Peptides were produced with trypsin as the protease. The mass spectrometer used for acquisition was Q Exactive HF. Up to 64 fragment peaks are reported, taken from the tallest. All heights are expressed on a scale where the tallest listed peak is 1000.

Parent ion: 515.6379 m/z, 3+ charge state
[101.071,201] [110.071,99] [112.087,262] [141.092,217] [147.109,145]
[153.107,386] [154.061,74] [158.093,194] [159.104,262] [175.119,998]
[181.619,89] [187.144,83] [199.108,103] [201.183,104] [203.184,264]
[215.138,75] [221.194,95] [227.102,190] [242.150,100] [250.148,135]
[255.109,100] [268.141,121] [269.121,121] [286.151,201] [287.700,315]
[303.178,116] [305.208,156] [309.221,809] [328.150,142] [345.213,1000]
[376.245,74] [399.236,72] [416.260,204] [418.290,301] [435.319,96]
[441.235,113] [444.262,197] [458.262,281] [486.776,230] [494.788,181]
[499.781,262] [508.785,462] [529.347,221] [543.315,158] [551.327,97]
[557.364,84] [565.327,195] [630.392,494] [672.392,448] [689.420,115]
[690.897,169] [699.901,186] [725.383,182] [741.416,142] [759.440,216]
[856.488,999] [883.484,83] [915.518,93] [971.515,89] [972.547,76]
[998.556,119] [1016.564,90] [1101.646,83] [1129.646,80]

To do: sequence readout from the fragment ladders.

Precursor m/z 515.6379, charge 3+, neutral mass 1543.892 Da.

y-ion series, C-terminus onward, starting at 19.018 (water plus a proton):
y1 175.119: +156.101 = R
y2 303.178: +128.059 = Q
y3 416.260: +113.082 = L/I
y4 529.347: +113.087 = L/I
y5 630.392: +101.045 = T
y6 759.440: +129.048 = E
y7 856.488: +97.048 = P
y8 971.515: +115.027 = D
Final y -> MH+: 573.38 = a gap that may be L/I + R, after taking off the terminal +304.21 (this step gives no order)

Reading from the N-terminal end, the b series starts at a proton (1.007):
b1 418.290: +417.283 = L/I with the terminal +304.21
b3 689.420: +271.130 = a gap that may be D + R (this step gives no order)
b5 915.518: +226.098 = a gap that may be E + P (this step gives no order)
b6 1016.564: +101.046 = T
b7 1129.646: +113.082 = L/I
Mass difference, last b ion to MH+ minus H2O: 397.24 = a gap, not read here

Across the two ladders, b 418.290 to the complement of y 971.515: 156.10 = R

Result: [iTRAQ8plex]-LRDPETLIQR, 1543.899 Da (calculated). Note that the steps do not separate L from I.

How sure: confident
Marked peaks: immonium Q = 101.07, immonium R-NH3 = 112.09, y1-NH3 = 158.09, y1 = 175.12, internal TL-CO = 187.14, internal PE-CO = 199.11, internal TL = 215.14, internal PE = 227.10, internal IQ = 242.15, y2-NH3 = 286.15, b2++ = 287.70, y2 = 303.18, internal PET = 328.15, b3++ = 345.21, y3-NH3 = 399.24, y3 = 416.26, b1 = 418.29, internal PETL = 441.24, b5++ = 458.26, b6-H2O++ = 499.78, b6++ = 508.79, y4 = 529.35, b2-NH3 = 557.36, b7++ = 565.33, y5 = 630.39, b3-NH3 = 672.39, b3 = 689.42, y6-H2O = 741.42, y6 = 759.44, y7 = 856.49, b5 = 915.52, y8 = 971.52, b6-H2O = 998.56, b6 = 1016.56, a7 = 1101.65, b7 = 1129.65